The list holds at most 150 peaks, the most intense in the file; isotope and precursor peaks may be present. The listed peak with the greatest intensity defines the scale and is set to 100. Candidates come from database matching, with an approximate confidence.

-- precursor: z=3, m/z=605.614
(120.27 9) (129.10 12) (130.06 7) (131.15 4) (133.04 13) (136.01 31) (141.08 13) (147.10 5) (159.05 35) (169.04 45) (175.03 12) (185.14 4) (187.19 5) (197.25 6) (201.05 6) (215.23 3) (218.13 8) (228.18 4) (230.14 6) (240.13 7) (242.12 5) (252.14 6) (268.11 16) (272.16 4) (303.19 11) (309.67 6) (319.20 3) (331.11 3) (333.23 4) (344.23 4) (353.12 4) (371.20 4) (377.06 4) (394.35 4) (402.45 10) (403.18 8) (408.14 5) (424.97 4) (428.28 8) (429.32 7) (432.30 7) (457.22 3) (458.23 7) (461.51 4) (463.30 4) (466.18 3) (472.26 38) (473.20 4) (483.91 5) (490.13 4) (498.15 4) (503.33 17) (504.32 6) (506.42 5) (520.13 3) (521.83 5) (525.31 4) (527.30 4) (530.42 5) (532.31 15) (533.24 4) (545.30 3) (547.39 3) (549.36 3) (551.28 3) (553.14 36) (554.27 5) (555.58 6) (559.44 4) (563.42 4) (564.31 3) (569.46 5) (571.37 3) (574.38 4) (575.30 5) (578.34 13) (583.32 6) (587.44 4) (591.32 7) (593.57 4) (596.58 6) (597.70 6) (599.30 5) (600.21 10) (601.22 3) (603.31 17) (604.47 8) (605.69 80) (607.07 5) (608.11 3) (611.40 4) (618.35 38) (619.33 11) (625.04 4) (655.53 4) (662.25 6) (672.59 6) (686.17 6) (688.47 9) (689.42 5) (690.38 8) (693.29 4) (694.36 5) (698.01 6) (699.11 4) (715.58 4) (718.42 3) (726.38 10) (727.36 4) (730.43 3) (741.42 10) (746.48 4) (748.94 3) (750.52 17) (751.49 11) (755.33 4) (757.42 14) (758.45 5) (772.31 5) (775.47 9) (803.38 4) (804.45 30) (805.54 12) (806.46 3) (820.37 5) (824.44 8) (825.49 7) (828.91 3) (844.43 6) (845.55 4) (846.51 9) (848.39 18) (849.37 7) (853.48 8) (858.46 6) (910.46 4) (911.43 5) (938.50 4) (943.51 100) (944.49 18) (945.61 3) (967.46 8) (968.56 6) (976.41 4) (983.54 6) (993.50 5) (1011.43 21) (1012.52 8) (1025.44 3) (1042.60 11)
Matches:
1. (+43.01)-DIRPYC(+57.02)YWDAEKR, probability 80%
Peak labels: immonium Y at 136.01 | y1+ at 175.03 | b2+ at 272.16 | y2+ at 303.19 | b3+ at 428.28 | y3+ at 432.30 | y4+ at 503.33 | y4+ iso1 at 504.32 | b4+ at 525.31 | y12+++ at 553.14 | y5+ at 618.35 | y5+ iso1 at 619.33 | b5+ at 688.47 | b5+ iso1 at 689.42 | y6+ at 804.45 | y6+ iso1 at 805.54 | b6+ at 848.39 | b6+ iso1 at 849.37 | y7+ at 967.46 | y7+ iso1 at 968.56 | b7+ at 1011.43 | b7+ iso1 at 1012.52

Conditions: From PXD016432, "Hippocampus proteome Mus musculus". Organism of origin: Mus musculus. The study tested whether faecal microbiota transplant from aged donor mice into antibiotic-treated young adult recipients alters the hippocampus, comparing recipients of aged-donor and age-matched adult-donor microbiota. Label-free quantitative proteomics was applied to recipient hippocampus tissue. Digested with trypsin. The instrument in this experiment was Orbitrap Fusion ETD; ions were fragmented by HCD. Fragment masses are of low resolution, good to about 0.5 m/z.